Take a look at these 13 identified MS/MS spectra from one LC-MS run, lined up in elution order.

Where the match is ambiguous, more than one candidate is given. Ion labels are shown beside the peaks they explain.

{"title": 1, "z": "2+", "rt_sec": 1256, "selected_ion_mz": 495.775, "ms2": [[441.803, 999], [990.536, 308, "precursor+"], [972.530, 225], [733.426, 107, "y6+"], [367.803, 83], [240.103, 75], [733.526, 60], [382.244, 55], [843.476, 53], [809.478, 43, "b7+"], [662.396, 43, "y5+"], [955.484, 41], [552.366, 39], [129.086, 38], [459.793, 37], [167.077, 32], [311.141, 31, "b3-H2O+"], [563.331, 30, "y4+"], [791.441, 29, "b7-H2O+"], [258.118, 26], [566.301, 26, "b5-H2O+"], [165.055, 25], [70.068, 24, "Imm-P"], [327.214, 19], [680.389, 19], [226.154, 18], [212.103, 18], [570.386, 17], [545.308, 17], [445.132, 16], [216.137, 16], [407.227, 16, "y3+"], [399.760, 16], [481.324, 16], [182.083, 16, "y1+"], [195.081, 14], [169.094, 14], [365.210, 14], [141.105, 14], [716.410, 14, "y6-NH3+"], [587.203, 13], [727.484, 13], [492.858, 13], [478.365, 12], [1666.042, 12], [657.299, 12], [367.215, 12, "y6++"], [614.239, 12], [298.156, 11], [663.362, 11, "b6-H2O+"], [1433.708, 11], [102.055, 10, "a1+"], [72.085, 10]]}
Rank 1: EQAVRPKY
P(correct): 90%

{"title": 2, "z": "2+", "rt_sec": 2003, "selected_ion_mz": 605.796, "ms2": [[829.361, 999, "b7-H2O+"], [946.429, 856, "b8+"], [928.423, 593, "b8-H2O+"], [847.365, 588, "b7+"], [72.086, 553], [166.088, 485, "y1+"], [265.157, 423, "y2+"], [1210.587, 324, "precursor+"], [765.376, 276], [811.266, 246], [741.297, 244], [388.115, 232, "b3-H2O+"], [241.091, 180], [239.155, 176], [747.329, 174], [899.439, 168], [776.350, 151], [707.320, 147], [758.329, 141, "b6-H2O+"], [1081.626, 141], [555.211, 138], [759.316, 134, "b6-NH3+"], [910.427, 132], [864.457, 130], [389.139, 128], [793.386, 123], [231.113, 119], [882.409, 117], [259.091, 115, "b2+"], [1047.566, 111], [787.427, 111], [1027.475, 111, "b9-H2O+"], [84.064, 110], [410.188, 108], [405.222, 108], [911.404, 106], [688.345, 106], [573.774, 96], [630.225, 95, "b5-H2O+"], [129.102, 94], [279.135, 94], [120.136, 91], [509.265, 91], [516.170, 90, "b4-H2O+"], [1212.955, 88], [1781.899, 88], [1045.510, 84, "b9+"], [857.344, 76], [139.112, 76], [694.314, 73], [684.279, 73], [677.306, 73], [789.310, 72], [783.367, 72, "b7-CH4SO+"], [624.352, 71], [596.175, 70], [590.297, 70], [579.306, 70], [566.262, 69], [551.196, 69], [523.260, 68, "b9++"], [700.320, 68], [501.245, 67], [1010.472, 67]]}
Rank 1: EEM(+15.99)QNKAVVF
P(correct): 90%

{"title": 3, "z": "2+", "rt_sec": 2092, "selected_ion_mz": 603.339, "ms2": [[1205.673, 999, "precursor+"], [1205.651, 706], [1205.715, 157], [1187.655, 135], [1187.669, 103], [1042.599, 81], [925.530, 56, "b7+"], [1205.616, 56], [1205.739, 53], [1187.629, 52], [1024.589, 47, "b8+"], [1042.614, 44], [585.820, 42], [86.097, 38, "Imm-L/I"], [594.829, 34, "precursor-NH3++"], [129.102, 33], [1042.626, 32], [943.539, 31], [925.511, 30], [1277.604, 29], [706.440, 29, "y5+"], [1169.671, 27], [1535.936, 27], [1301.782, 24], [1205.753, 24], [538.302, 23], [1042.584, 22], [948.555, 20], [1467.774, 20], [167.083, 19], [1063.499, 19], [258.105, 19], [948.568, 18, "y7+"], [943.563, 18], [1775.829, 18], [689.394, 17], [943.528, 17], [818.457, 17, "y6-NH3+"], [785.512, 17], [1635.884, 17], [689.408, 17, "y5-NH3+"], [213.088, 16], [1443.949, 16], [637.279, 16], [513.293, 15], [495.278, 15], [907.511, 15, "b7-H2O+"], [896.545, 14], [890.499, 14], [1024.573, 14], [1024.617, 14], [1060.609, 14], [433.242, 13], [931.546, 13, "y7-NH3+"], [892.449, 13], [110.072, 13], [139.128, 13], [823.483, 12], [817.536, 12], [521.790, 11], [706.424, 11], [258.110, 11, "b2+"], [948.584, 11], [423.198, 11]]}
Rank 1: QELERIRVY
P(correct): 90%

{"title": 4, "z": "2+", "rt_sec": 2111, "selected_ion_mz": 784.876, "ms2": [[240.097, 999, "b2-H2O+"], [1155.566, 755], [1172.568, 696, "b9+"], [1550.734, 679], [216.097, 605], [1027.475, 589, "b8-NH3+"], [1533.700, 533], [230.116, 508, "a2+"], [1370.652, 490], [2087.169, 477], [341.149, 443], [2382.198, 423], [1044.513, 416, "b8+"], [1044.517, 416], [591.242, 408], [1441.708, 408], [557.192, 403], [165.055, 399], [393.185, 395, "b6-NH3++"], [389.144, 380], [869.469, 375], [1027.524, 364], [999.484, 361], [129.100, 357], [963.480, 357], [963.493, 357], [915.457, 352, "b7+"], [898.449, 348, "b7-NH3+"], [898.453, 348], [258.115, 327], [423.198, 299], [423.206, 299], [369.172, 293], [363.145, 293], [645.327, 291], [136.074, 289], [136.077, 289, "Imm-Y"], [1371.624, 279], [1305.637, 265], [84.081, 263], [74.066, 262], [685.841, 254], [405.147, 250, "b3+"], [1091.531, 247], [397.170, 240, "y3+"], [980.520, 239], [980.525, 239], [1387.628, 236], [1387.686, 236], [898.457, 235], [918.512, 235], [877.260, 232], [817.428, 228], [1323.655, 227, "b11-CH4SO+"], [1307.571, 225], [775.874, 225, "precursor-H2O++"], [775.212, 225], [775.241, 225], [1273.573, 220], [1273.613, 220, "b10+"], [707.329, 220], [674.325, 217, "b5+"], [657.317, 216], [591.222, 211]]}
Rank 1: QEM(+15.99)IRQLEQTNY
P(correct): 99%

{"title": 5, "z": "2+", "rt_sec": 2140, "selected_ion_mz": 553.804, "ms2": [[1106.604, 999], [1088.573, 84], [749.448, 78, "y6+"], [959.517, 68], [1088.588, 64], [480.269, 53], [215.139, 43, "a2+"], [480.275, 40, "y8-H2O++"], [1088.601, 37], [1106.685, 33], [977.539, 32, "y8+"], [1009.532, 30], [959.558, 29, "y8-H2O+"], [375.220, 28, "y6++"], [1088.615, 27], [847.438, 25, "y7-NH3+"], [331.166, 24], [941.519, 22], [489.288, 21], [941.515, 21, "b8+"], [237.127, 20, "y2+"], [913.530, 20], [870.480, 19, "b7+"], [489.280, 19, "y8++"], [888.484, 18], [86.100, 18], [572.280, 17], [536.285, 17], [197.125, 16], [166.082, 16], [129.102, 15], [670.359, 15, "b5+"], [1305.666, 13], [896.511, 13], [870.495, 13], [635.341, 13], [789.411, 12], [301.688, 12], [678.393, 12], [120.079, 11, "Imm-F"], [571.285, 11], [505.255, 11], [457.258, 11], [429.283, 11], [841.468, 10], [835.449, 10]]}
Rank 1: EIDRRISAF
P(correct): 98%

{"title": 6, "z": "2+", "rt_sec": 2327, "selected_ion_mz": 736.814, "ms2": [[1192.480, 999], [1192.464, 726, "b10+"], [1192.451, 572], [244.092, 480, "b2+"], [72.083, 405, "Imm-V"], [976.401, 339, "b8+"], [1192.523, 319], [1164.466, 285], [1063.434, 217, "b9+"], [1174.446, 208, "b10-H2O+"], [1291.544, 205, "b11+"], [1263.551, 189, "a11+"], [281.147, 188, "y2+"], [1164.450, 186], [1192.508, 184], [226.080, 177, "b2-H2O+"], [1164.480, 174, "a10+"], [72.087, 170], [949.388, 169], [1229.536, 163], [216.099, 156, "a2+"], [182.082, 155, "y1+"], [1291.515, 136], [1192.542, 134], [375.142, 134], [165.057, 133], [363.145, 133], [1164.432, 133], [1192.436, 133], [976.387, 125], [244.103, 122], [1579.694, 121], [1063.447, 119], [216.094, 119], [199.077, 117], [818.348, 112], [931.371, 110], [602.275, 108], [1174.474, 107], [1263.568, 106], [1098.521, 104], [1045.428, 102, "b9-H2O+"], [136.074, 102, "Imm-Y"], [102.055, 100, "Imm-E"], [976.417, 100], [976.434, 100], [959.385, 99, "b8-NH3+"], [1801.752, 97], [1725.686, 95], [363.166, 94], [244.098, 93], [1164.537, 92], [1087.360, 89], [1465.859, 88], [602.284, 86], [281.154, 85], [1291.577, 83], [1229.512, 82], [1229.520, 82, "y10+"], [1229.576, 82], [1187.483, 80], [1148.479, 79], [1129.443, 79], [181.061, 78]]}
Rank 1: NEMWRSGDSEVY
P(correct): 90%

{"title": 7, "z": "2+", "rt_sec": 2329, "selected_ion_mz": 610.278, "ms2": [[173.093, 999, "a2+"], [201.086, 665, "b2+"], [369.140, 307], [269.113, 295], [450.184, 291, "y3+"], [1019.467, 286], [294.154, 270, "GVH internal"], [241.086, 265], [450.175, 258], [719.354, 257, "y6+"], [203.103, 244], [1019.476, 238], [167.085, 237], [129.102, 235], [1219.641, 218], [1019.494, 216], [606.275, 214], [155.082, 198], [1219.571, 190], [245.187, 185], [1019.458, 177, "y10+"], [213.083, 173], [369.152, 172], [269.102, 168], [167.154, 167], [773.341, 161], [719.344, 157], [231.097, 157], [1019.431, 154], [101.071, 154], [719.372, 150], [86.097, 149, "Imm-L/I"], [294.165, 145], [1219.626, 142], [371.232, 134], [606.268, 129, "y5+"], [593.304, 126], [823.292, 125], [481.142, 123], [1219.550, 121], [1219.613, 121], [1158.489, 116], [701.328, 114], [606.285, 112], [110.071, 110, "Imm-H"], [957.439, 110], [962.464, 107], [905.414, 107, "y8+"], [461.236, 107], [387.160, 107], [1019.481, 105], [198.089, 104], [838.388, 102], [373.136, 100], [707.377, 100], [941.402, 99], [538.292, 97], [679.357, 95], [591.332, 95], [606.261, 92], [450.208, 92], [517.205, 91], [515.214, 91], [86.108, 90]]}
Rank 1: AEGGGELGVHMY
P(correct): 90%

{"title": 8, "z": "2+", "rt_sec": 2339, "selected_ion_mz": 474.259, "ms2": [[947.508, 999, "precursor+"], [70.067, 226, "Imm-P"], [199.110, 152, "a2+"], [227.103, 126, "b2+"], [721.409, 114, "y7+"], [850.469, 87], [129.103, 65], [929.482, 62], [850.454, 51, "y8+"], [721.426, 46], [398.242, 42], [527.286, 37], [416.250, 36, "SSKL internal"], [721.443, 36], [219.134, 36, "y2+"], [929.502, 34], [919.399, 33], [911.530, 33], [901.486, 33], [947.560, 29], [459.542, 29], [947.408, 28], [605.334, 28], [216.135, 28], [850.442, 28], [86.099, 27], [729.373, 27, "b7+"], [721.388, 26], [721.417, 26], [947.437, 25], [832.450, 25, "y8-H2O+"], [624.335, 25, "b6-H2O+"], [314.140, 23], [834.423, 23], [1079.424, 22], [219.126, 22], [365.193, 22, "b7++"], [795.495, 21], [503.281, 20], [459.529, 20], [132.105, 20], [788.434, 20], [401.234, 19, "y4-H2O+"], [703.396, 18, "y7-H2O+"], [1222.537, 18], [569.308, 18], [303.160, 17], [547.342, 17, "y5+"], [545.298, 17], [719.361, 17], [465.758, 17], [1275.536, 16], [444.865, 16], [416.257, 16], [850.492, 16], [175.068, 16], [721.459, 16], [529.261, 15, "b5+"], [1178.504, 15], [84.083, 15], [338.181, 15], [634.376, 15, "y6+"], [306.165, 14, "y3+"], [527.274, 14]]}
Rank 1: PESSKLSSL
P(correct): 99%

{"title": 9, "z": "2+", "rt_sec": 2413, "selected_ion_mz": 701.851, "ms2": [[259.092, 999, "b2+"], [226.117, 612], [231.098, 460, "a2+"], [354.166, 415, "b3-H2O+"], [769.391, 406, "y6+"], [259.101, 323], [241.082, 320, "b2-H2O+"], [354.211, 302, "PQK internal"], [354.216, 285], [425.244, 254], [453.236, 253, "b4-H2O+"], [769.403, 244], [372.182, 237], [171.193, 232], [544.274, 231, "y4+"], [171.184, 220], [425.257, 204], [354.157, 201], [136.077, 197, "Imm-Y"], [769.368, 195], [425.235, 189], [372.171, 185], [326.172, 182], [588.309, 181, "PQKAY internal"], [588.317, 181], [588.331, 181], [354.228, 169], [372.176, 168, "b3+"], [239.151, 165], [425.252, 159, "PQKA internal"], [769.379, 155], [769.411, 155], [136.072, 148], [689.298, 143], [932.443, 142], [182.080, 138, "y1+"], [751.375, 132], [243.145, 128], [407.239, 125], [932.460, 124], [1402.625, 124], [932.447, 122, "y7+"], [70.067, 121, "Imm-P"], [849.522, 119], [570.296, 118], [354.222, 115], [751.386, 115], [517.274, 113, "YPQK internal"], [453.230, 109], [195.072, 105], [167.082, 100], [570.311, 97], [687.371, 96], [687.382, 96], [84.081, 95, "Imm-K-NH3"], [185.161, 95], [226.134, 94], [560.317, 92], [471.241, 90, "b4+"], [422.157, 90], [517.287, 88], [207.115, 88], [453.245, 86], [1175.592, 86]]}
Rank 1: EEIVYPQKAYY
P(correct): 99%

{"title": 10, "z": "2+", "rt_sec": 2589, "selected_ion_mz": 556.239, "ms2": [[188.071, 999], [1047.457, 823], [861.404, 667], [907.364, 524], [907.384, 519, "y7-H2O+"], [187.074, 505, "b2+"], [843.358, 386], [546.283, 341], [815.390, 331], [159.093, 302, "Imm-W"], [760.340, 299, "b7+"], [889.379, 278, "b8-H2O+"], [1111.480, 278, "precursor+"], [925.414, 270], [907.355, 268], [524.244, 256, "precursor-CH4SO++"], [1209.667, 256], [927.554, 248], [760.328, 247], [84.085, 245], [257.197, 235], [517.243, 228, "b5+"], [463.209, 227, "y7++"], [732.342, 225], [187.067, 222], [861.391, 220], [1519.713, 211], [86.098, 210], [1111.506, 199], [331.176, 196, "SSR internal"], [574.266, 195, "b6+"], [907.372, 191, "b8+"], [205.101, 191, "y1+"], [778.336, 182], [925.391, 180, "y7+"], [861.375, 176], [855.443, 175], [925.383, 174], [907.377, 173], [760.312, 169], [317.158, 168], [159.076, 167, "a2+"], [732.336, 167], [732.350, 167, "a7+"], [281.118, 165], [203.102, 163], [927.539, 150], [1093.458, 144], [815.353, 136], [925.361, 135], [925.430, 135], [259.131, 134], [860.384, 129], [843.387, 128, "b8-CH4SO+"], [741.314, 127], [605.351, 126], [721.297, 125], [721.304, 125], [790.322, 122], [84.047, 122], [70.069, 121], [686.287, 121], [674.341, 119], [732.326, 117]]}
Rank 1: GESSRGWM(+15.99)W
P(correct): 99%

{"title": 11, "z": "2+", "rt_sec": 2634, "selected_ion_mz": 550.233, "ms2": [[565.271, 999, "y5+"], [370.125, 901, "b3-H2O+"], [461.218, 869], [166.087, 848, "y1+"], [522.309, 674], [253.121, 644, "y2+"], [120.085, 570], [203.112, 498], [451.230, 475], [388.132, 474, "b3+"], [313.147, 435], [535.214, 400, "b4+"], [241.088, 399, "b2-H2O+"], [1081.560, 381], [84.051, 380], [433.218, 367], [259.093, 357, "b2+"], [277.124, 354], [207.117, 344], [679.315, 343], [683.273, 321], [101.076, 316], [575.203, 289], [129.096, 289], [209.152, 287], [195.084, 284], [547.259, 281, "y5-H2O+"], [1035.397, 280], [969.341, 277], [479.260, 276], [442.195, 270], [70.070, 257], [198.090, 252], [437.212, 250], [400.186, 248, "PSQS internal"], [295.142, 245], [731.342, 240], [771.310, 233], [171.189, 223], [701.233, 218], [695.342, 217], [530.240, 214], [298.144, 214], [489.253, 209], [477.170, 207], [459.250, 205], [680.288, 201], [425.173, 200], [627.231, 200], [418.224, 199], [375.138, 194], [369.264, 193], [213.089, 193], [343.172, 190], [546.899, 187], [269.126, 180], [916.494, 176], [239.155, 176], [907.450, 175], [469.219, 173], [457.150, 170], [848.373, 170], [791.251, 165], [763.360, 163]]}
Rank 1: EEEFPSQSF
P(correct): 90%

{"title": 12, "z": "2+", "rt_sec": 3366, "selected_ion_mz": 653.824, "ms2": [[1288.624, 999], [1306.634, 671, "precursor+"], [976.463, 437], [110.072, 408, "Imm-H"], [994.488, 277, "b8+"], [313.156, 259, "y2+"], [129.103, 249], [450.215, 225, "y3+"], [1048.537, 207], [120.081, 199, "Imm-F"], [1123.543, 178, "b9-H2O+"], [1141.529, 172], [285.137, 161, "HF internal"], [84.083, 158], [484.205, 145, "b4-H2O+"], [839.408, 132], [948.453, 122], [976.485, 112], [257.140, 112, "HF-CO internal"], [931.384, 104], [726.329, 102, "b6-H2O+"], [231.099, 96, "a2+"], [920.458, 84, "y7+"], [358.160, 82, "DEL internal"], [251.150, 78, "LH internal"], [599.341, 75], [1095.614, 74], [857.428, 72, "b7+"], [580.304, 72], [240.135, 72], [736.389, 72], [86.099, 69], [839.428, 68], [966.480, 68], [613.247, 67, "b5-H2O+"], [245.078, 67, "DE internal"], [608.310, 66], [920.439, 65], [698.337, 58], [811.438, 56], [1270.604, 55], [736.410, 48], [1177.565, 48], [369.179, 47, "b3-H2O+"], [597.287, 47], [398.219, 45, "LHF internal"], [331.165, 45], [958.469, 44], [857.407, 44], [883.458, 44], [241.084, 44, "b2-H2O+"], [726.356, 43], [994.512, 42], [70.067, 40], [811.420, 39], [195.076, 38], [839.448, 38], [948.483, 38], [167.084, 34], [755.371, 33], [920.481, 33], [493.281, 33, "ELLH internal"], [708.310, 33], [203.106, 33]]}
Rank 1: EEKDELLHFF
P(correct): 90%

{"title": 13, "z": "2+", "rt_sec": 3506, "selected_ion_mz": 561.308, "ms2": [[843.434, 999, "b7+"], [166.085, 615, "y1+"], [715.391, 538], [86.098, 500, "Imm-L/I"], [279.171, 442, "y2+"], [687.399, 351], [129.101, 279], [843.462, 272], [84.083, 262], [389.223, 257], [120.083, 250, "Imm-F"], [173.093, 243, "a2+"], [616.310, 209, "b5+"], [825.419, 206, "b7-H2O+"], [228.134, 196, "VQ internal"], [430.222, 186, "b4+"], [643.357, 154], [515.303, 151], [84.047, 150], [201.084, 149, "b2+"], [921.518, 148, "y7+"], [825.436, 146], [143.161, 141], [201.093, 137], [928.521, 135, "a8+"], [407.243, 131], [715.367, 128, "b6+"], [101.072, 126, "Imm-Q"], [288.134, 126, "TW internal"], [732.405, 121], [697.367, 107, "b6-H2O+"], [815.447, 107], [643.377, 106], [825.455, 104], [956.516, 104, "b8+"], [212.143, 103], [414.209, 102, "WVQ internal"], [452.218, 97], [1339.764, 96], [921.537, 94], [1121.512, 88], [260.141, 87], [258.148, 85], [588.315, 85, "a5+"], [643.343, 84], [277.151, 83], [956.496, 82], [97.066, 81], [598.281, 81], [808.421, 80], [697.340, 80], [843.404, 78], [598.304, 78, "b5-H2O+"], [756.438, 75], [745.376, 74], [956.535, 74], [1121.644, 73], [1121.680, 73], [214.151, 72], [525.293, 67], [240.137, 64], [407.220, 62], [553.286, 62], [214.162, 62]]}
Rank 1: AEKTWVQLF
P(correct): 99%

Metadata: In terms of species, the sample is from Homo sapiens. The study asks whether the peptide-editing chaperone tapasin focuses the MHC class I peptide repertoire toward high-affinity ligands. MHC class I peptides were eluted from 721.220 cells engineered to express tapasin and one of three closely related allomorphs: HLA-B*44:02 (tapasin dependent), HLA-B*44:05 (tapasin independent) or HLA-B*44:05 W147A (tapasin dependent). The peptides of each line were fractionated into pools and analysed by mass spectrometry. The sample: strain: LCL 721.220; material: B-lymphoblast cell line; genotype: HLA-B*44:02 with tapasin; extract: MHC class I immunoaffinity purified peptides, acid eluted; fraction: 5. Data were acquired on peptides that had not been treated with a protease. Measurements were performed with TripleTOF 5600 as the instrument.